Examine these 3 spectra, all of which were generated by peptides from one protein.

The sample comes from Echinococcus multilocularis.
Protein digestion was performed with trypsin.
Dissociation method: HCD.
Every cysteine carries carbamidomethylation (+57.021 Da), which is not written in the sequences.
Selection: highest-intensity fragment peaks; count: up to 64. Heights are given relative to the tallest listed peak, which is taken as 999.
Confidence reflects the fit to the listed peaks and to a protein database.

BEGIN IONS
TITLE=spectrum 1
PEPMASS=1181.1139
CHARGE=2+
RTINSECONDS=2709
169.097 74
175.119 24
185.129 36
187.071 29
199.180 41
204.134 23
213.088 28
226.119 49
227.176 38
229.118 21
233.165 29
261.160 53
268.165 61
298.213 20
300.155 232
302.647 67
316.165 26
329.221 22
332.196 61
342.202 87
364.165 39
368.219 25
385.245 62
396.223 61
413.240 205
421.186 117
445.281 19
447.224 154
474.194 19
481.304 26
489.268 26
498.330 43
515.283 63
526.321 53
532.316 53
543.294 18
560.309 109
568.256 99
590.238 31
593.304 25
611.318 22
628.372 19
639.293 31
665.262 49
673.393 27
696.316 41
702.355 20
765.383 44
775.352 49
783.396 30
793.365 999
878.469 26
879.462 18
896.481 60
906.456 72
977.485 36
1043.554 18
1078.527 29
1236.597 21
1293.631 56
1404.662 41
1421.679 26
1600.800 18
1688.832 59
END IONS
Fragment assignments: 169.097 is PA internal | 185.129 is AL internal | 187.071 is DA internal | 199.180 is a2 | 204.134 is y2 | 226.119 is PGA internal | 227.176 is b2 | 229.118 is LD internal | 233.165 is LF-28 internal | 261.160 is LF internal | 268.165 is PAV internal | 300.155 is LDA internal | 316.165 is FPA internal | 332.196 is ALF internal | 342.202 is b3 | 364.165 is y3 | 385.245 is a4 | 396.223 is PAVQ internal | 413.240 is b4 | 421.186 is y4 | 447.224 is DALF internal | 498.330 is a5 | 526.321 is b5 | 568.256 is y5 | 590.238 is PGAFGC internal | 639.293 is y6 | 673.393 is b6 | 696.316 is y7 | 793.365 is y8 | 906.456 is y9 | 977.485 is y10 | 1078.527 is y11 | 1236.597 is y13 | 1293.631 is y14 | 1404.662 is y15-17 | 1421.679 is y15 | 1688.832 is y18
Best hit: ILDALFPAVQGGTTAIPGAFGCGK (almost certain, 99%)

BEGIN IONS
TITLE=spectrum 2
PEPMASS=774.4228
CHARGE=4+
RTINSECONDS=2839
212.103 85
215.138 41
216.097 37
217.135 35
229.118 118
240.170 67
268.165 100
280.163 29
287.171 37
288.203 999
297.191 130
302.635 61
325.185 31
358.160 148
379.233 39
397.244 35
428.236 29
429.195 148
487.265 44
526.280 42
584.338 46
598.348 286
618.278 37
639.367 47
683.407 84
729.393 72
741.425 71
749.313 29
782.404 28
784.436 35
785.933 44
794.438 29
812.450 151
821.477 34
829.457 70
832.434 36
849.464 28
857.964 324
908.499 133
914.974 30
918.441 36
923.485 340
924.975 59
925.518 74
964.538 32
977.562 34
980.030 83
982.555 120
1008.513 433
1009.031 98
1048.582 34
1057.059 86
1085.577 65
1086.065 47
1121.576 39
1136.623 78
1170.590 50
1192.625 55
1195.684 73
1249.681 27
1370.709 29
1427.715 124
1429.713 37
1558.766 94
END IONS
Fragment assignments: 212.103 is GPG internal | 229.118 is VE internal | 268.165 is LGP internal | 287.171 is b3 | 288.203 is y2 | 325.185 is LGPG internal | 397.244 is PLSV internal | 584.338 is b6 | 598.348 is y10^2+ | 639.367 is PLSVEL internal | 683.407 is b7 | 729.393 is y12^2+ | 741.425 is y6 | 785.933 is y13^2+ | 794.438 is b8-18 | 812.450 is b8 | 829.457 is y14^2+ | 849.464 is y15-17^2+ | 857.964 is y15^2+ | 908.499 is b9-17 | 914.974 is y16-17^2+ | 923.485 is y16^2+ | 964.538 is b10-18 | 980.030 is y17^2+ | 982.555 is b10 | 1057.059 is y19^2+ | 1085.577 is y20^2+ | 1136.623 is b12 | 1195.684 is y10
Best hit: TGKPLSVELGPGIMGSIFDGIQRPLQDIR (almost certain, 99%)

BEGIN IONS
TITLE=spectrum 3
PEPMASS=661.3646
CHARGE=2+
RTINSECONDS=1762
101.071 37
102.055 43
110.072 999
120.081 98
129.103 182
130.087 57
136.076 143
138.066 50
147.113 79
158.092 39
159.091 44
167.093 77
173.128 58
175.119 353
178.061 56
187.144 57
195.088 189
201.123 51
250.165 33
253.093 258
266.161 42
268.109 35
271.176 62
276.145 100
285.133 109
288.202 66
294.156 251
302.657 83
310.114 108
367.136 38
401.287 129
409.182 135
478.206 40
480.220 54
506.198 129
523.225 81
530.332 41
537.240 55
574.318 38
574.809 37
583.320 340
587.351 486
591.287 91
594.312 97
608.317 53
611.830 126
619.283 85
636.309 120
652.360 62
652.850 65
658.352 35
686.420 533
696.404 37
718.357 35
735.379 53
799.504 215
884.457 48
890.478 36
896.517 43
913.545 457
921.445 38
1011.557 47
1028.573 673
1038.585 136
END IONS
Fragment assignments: 102.055 is imm E | 110.072 is imm H | 129.103 is a2 | 158.092 is y1-17 | 167.093 is GH-28 internal | 175.119 is y1 | 195.088 is GH internal | 253.093 is HD internal | 266.161 is a3 | 271.176 is y2-17 | 276.145 is b3-18 | 288.202 is y2 | 294.156 is b3 | 310.114 is GHD internal | 367.136 is HDN internal | 401.287 is y3 | 409.182 is b4 | 480.220 is HDNL internal | 506.198 is b5-17 | 523.225 is b5 | 530.332 is y4 | 574.809 is y10-17^2+ | 583.320 is y10^2+ | 587.351 is y5 | 608.317 is a6 | 611.830 is y11^2+ | 619.283 is b6-17 | 636.309 is b6 | 652.360 is precursor-18^2+ | 652.850 is precursor-17^2+ | 686.420 is y6 | 718.357 is b7-17 | 735.379 is b7 | 799.504 is y7 | 896.517 is y8-17 | 913.545 is y8 | 921.445 is b9 | 1028.573 is y9
Best hit: VGHDNLVGEIIR (almost certain, 99%)

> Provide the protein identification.
H(+)-transporting two-sector ATPase (EmuJ_000183100, A0A087W0E8).

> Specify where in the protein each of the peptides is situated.
VGHDNLVGEIIR (47-58), TGKPLSVELGPGIMGSIFDGIQRPLQDIR (84-112), ILDALFPAVQGGTTAIPGAFGCGK (235-258).

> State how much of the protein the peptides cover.
65 of 621 residues (10%).